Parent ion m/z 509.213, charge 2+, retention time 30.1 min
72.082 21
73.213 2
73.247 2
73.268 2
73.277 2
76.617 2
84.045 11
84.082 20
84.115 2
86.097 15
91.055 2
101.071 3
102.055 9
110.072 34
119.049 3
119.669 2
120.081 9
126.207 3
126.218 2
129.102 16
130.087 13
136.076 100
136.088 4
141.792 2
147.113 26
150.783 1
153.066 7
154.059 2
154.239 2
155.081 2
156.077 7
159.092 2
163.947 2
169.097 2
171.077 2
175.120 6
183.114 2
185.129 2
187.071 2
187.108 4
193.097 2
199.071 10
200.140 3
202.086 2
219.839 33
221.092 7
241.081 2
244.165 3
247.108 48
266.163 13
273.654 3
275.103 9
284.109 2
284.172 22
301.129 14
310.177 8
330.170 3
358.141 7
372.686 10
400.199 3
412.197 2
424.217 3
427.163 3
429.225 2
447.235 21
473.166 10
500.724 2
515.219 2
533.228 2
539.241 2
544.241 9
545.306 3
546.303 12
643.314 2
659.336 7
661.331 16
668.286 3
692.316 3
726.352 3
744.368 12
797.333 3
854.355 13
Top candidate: YGEEDNYK
Confidence: 0.99
Lower-ranked matches: none in contention
PTMs: none
Molecular formula: C44H60N10O18
Cleavages seen: 7 of 7
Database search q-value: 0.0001
Organism: Drosophila melanogaster
What each peak is: {"immonium E-H2O": 84.045, "immonium K-NH3": 84.082, "immonium E": 102.055, "y1-H2O+": 129.102, "y1-NH3+": 130.087, "immonium Y": 136.076, "y1+": 147.113, "a2+": 193.097, "b2+": 221.092, "y2+": 310.177, "y3+": 424.217, "y4+": 539.241, "y5+": 668.286, "y6+": 797.333, "y7+": 854.355}

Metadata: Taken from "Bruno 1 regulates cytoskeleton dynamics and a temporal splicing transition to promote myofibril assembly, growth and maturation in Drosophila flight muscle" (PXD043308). The specimen is from Drosophila melanogaster. The sample: material: flight muscle. Cleavage enzyme: trypsin. Data were collected with HCD fragmentation on Q Exactive HF.